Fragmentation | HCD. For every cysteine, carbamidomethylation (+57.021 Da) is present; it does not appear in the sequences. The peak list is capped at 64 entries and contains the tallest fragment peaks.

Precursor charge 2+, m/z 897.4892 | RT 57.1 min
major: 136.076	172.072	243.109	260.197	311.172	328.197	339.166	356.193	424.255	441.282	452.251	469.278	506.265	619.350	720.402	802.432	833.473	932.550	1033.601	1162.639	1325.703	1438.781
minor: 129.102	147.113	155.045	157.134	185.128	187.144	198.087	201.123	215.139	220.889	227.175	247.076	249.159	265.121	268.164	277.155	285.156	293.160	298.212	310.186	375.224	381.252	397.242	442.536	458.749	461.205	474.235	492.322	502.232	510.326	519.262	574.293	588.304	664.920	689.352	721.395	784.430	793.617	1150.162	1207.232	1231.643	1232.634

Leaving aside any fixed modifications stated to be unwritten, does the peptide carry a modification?
No, nothing to report.

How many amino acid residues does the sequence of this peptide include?
It contains 16 residues.

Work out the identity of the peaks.
147.113 y1 | 260.197 y2 | 375.224 y3 | 506.265 y4 | 619.350 y5 | 720.402 y6 | 932.550 y8 | 1033.601 y9 | 1162.639 y10 | 1325.703 y11 | 1438.781 y12 | 172.072 b2 | 243.109 b3 | 356.193 b4 | 469.278 b5 | 129.102 y1-H2O | 155.045 b2-NH3 | 339.166 b4-NH3 | 452.251 b5-NH3 | 328.197 a4 | 441.282 a5 | 157.134 AI-CO internal | 185.128 AI internal | 187.144 LT-CO internal | 201.123 TV internal | 215.139 LT internal | 227.175 IL internal | 247.076 MD internal | 249.159 LY-CO internal | 277.155 LY internal | 298.212 AIL internal | 461.205 TIMD internal | 136.076 imm. Y

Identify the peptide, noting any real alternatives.
GNAILYETVLTIMDIK
Match confidence: 0.99
Could also be: n/a